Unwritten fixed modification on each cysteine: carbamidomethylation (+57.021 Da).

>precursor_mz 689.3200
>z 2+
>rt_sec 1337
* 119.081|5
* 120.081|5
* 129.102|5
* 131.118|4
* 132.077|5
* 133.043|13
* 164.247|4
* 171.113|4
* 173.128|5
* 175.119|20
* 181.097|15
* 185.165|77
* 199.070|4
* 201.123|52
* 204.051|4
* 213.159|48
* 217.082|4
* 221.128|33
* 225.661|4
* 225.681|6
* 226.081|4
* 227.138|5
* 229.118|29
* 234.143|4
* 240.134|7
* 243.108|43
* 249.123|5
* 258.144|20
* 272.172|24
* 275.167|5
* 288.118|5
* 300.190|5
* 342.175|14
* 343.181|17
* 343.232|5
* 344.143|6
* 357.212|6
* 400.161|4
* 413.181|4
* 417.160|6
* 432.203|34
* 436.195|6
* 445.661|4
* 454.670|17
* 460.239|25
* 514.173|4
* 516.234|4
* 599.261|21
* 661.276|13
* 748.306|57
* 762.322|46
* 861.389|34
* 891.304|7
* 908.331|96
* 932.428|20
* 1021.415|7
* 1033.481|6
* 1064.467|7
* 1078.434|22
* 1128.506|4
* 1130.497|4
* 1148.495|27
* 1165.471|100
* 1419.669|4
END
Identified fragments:
- y10+, 1165.471
- y7+, 908.331
- a2+, 185.165
- y6+, 748.306
- int(LS), 201.123
- b2+, 213.159
- y3+, 432.203
- y2+, 272.172
- y9+, 1078.434
- y1+, 175.119
- int(LSG), 258.144
- y7++, 454.670
- y5+, 661.276
- immonium C(cam), 133.043
- y7-NH3+, 891.304
- y8+, 1021.415
- int(LSG-H2O), 240.134
- b4+, 357.212
- int(LS-CO), 173.128
- b3+, 300.190
- y7-H2O++, 445.661
- int(GL), 171.113
Candidates, best first:
* VLSGLCSNDCPR [probable]
PTMs: only the fixed ones | Formula: C54H92N18O20S2 | Calculated mass: 1376.6177 Da | Intensity explained: 58% | Bond coverage: 9 of 11 | Protein: T-cell immunomodulatory protein (ITFG1, Q8TB96) | Residues whose order the peaks leave open: V1-L2, N8-D9

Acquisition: The sample derives from Homo sapiens. Sample conditions: material: urine; clinical group: healthy; extract: protein fraction (ultrafiltration retentate, digested); fraction: fraction 3-5; method: LC-MS/MS, Q Exactive. Fragmented using HCD.